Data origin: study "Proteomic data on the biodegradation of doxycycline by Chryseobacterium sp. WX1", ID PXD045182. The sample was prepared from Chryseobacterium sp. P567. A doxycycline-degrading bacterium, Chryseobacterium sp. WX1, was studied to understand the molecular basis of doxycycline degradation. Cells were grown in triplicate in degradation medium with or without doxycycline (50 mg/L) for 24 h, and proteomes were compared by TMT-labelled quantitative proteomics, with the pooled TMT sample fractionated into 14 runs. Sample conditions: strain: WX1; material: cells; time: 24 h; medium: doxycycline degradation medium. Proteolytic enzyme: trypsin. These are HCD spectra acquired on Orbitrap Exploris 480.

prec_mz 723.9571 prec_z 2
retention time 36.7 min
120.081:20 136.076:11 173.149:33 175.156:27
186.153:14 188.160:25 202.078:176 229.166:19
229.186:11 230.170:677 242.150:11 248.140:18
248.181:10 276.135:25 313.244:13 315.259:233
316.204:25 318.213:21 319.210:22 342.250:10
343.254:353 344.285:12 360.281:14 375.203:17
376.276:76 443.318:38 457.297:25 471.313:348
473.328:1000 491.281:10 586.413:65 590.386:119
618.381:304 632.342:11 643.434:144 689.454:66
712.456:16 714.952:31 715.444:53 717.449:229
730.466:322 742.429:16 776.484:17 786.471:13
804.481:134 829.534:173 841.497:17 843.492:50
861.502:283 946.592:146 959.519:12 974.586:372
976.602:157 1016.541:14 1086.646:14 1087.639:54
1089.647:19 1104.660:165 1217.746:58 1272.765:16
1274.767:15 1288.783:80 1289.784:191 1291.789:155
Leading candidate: (+229.16)-IQFVSGLPK(+229.16) - very high, 99%
Modified residues: a TMT 6/10/11-plex tag on the N-terminus and a TMT 6/10/11-plex tag on K9
Calculated mass: 1445.9012 Da
Mass error: -1.1 ppm
Bond coverage: 8 of 8
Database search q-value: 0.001
Explained peaks: 120.08 is immonium F, 230.17 is whole tag, 248.14 is internal-QF-CO, 276.14 is internal-QF, 315.26 is a_1, 343.25 is b_1, 375.20 is internal-QFV, 376.28 is y_1, 443.32 is a_2, 471.31 is b_2, 473.33 is y_2, 586.41 is y_3, 590.39 is a_3, 618.38 is b_3, 643.43 is y_4, 689.45 is a_4, 712.46 is y_5-H2O, 714.95 is precursor-H2O^2+, 715.44 is precursor-NH3^2+, 717.45 is b_4, 730.47 is y_5, 776.48 is a_5, 786.47 is b_5-H2O, 804.48 is b_5, 829.53 is y_6, 843.49 is b_6-H2O, 861.50 is b_6, 946.59 is a_7, 974.59 is b_7, 976.60 is y_7, 1086.65 is y_8-H2O, 1087.64 is y_8-NH3, 1104.66 is y_8